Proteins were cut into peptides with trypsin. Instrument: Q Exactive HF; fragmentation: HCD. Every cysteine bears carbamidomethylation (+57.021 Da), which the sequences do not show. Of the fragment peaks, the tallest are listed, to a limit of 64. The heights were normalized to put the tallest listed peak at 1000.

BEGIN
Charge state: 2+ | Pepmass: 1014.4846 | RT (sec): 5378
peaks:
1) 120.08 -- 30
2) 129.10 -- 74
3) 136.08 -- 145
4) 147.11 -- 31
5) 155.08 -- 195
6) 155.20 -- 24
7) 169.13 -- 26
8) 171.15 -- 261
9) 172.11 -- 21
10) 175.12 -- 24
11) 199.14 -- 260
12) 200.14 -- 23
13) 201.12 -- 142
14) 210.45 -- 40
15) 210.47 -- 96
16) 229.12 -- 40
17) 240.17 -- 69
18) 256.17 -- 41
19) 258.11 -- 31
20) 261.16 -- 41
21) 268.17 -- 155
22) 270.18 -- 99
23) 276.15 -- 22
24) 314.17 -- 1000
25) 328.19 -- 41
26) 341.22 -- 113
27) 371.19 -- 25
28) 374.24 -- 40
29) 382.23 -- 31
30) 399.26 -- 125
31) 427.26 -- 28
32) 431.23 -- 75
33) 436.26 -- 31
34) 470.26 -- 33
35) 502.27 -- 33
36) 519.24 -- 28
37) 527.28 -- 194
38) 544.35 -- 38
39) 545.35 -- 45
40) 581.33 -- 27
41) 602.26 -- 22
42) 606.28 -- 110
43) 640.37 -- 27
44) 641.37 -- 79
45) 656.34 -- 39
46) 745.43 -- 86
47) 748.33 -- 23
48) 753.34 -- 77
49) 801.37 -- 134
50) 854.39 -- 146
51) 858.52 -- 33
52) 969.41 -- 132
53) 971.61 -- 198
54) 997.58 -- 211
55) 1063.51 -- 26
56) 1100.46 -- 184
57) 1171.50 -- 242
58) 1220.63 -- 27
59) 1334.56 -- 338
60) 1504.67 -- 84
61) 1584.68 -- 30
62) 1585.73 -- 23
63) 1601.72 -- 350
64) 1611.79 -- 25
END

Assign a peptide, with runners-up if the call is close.
VVDLPGIYAMDTFSNEEK (99%)

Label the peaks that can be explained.
120.08 [immonium F]; 129.10 [y1-H2O]; 136.08 [immonium Y]; 147.11 [y1]; 155.08 [int(PG)]; 171.15 [a2]; 199.14 [b2]; 201.12 [int(DL-CO)]; 229.12 [int(DL)]; 268.17 [int(LPG)]; 276.15 [y2]; 314.17 [b3]; 328.19 [int(VDL)]; 399.26 [a4]; 427.26 [b4]; 431.23 [int(PGIY)]; 502.27 [int(PGIYA)]; 519.24 [y4]; 581.33 [b6]; 606.28 [y5]; 753.34 [y6]; 801.37 [y14 2+]; 854.39 [y7]; 969.41 [y8]; 1100.46 [y9]; 1171.50 [y10]; 1334.56 [y11]; 1504.67 [y13]; 1584.68 [y14-NH3]; 1601.72 [y14]

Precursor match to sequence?
Against the calculated m/z of 1014.4852, the error is -0.5 ppm.